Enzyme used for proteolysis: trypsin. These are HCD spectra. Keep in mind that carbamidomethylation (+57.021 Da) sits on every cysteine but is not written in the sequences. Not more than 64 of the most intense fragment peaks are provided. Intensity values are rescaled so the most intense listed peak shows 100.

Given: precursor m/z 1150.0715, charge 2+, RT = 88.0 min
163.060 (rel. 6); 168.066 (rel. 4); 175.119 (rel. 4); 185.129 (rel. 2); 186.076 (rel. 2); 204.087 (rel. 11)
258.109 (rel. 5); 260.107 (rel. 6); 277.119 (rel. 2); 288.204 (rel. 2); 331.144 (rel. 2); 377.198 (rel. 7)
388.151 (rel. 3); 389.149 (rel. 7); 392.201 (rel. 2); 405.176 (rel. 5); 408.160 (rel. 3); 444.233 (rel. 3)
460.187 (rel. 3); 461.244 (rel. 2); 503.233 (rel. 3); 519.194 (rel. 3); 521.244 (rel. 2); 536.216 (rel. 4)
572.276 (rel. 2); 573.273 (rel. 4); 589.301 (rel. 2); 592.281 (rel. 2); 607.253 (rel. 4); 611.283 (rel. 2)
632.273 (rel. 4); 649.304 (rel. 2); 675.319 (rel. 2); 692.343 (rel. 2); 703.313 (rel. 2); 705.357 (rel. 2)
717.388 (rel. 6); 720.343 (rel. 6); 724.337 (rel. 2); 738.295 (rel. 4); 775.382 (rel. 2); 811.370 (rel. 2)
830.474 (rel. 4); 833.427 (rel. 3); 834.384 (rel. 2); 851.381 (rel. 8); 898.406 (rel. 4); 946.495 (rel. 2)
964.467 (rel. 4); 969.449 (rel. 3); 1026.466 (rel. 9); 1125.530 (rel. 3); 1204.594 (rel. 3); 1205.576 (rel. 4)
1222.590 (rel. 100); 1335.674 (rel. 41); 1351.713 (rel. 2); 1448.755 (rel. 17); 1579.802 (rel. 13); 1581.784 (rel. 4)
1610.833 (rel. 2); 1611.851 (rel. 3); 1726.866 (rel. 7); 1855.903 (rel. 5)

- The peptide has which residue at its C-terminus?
  Arginine (R)

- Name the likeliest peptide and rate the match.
  LAMQEFMILPVGASSFAEAMR - high, 99%

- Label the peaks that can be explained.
  y1 +R = 175.119, y3 +AM = 377.198, y6 +FAE = 724.337, y7 +S = 811.370, y8 +S = 898.406, y9 +A = 969.449, y10 +G = 1026.466, y11 +V = 1125.530, y12 +P = 1222.590, y13 +L = 1335.674, y14 +I = 1448.755, y15 +M = 1579.802, y16 +F = 1726.866, y17 +E = 1855.903, b2 +LA = 185.129, b4 +MQ = 444.233, b5 +E = 573.273, b6 +F = 720.343, b7 +M = 851.381, b8 +I = 964.467, y12-H2O = 1204.594, y12-NH3 = 1205.576, b6-NH3 = 703.313, a6 = 692.343, QE internal = 258.109, MQ internal = 260.107, EF internal = 277.119, AMQ internal = 331.144, MQE internal = 389.149, FMI internal = 392.201, QEF internal = 405.176, EFM internal = 408.160, AMQE internal = 460.187, EFMI internal = 521.244, MQEF internal = 536.216

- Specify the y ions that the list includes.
  y1, y3, y6, y7, y8, y9, y10, y11, y12, y13, y14, y15, y16 and y17.

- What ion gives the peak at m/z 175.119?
  m/z 175.119 is assigned as y1, that is, the last residue (R), charge 1+.

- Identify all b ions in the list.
  b2, b4, b5, b6, b7 and b8.

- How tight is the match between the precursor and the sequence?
  Calc. m/z 1150.0678, error +3.2 ppm.